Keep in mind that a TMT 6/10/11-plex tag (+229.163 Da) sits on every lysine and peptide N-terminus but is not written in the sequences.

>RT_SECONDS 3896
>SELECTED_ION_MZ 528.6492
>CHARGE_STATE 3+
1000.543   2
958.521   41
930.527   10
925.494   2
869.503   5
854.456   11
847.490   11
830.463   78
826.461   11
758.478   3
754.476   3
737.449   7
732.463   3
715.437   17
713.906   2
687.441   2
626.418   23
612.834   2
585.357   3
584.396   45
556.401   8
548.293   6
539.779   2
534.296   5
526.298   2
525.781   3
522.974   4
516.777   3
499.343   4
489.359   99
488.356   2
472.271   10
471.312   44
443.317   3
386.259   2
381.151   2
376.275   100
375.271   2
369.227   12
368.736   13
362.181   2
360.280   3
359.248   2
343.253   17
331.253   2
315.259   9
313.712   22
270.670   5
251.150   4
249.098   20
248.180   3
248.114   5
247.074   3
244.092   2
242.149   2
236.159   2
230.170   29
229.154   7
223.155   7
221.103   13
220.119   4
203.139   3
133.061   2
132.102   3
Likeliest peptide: IQLMDQHIK
Match probability: 99%
Formula: C65[13C]8H124N16[15N]2O18S
Monoisotopic mass: 1582.9271 Da
Mass error: -0.8 ppm
Bond coverage: 8 of 8
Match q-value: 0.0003
Source protein: Bruchpilot, isoform N (brp, A0ACD4DAP6)
Precursor neutral mass: 1582.926 Da
Order not fixed by the main ion series: none
Peak labels:
376.275 → y1
489.359 → y2
830.463 → b5
584.396 → b3
471.312 → b2
958.521 → b6
230.170 → cleaved tag
626.418 → y3
313.712 → y3(2+)
343.253 → b1
715.437 → b4
369.227 → y4-NH3(2+)
930.527 → a6
315.259 → a1
556.401 → a3
737.449 → y4-NH3
223.155 → internal-HI-CO
548.293 → b7(2+)
869.503 → y5
251.150 → internal-HI
522.974 → parent-NH3(3+)
247.074 → internal-MD
754.476 → y4
443.317 → a2
687.441 → a4
1000.543 → y6
539.779 → b7-NH3(2+)
381.151 → internal-DQH
359.248 → y1-NH3
612.834 → y8-NH3(2+)
242.149 → internal-QL
244.092 → internal-DQ

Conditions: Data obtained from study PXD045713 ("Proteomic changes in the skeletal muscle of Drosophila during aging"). Species of origin: Drosophila melanogaster. Sample conditions: run type: fraction series; strain: w1118; material: thorax (skeletal muscle), male; mixed conditions: age 1 week and 8 weeks; fraction: 3. Digest: trypsin. How were the spectra acquired? On Orbitrap Fusion, using HCD.